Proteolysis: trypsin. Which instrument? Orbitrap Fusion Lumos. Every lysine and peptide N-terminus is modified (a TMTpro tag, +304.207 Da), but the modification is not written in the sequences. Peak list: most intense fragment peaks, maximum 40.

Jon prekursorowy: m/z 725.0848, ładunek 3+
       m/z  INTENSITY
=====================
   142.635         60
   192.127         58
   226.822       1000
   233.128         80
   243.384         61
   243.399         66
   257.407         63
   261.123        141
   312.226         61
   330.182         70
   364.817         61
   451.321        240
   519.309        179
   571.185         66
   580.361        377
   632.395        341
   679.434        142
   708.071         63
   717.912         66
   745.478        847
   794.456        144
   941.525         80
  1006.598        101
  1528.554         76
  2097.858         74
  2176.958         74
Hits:
1) VDLLPYLNFDVEK, 99%
Modified residues: only the fixed ones
Molecular formula: C90[13C]14H163N17[15N]4O28
Monoisotopic mass: 2172.2328 Da
Matched intensity: 56%
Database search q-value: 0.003
Residues whose order the peaks leave open: V1-D2, P5-N8
Matched peaks: 745.478 b4, 580.361 y2, 632.395 b3, 451.321 y1, 519.309 b2, 794.456 y4, 679.434 y3, 261.123 internal PY, 233.128 internal PY-28, 941.525 y5